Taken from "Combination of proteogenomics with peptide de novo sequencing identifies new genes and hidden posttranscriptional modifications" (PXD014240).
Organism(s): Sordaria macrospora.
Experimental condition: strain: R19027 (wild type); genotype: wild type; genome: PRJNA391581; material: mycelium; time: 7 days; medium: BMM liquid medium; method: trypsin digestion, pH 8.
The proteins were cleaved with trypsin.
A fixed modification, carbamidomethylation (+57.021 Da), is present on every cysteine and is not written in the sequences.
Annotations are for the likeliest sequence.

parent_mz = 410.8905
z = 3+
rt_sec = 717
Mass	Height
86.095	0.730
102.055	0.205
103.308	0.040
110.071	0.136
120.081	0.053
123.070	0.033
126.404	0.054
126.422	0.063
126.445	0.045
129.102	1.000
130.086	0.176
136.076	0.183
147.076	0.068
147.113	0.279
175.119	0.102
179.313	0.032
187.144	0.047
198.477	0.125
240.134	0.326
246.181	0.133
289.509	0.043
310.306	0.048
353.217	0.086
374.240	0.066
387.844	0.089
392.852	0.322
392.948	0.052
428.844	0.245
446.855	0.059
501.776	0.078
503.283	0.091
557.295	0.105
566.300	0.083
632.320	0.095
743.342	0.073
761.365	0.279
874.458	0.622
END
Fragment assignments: 147.113 is y1+ +K | 374.240 is y3+ +NL | 503.283 is y4+ +E | 632.320 is y5+ +E | 761.365 is y6+ +E | 874.458 is y7+ +L | 501.776 is y8++ +K | 566.300 is y9++ +E | 129.102 is y1-H2O+ | 130.086 is y1-NH3+ | 557.295 is y9-H2O++ | 86.095 is Imm-L/I | 102.055 is Imm-E
Hits: {"VEKLEEENLK": "very high, 99%"}
Chemical formula: C53H91N13O20; Share of listed intensity explained: 61%; Bonds covered: 8 of 9; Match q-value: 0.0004; From protein: M protein repeat protein (SMACR_04017, A0A8S8ZKF5); Species: Sordaria macrospora